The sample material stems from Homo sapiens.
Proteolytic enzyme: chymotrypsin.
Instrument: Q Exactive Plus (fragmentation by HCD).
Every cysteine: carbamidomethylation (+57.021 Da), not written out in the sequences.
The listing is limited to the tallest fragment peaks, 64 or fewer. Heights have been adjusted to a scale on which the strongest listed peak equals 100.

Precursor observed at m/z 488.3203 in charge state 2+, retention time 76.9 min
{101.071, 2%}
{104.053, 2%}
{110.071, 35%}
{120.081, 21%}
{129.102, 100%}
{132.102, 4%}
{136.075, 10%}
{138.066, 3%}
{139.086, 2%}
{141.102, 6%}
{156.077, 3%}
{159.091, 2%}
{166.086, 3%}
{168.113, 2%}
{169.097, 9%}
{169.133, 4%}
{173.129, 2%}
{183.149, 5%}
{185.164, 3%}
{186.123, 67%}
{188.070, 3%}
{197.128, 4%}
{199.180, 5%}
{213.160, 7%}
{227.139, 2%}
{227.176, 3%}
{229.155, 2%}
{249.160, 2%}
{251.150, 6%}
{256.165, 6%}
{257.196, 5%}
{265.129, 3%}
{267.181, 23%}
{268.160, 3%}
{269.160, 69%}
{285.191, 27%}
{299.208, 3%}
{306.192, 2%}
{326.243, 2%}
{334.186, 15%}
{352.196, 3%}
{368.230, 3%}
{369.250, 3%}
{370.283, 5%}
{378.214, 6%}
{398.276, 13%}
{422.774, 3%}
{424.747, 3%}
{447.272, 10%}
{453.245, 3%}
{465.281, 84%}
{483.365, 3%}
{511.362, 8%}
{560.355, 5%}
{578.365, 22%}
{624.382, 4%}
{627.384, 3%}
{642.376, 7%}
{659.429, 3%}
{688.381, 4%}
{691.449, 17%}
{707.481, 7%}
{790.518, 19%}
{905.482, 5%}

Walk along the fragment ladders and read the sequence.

The precursor m/z of 488.3203 at charge 2+ translates to a neutral mass of 974.626 Da.

y ions in order from the C-terminus, measured from water plus a proton (19.018):
y1 132.102: +113.084 = L/I
y2 269.160: +137.058 = H
y3 368.230: +99.070 = V
y4 465.281: +97.051 = P
y5 578.365: +113.084 = L/I
y6 691.449: +113.084 = L/I
y7 790.518: +99.069 = V
Subtracting the last y ion from MH+: 185.12 = a gap that may be G + K (this step gives no order)

b series | from N-terminus | start H+ (1.007):
b2 186.123: +185.116 = a gap that may be G + K (this step gives no order)
b3 285.191: +99.068 = V
b4 398.276: +113.085 = L/I
b5 511.362: +113.086 = L/I
b7 707.481: +196.119 = a gap that may be P + V (this step gives no order)
From the end of the b ladder to the whole peptide (MH+, less water): 250.14 = a gap that may be H + L/I (this step gives no order)

From these steps alone: [185.116 Da]VLLPVHL. I and L are not distinguished.

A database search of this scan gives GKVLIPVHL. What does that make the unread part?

GK weighs 185.116, for the gap of 185.116.
The peptide's calculated mass is 974.628 Da.

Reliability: firm
Annotated peaks: 132.102: y1 | 269.160: y2 | 368.230: y3 | 465.281: y4 | 578.365: y5 | 691.449: y6 | 790.518: y7 | 186.123: b2 | 285.191: b3 | 398.276: b4 | 511.362: b5 | 707.481: b7 | 422.774: b8^2+ | 251.150: y2-H2O | 447.272: y4-H2O | 168.113: b2-H2O | 169.097: b2-NH3 | 267.181: b3-H2O | 257.196: a3 | 370.283: a4 | 483.365: a5 | 169.133: internal-PV-CO | 185.164: internal-VL-CO | 197.128: internal-PV | 199.180: internal-LI-CO | 213.160: internal-VL | 227.176: internal-LI | 326.243: internal-VLI | 334.186: internal-PVH | 110.071: imm H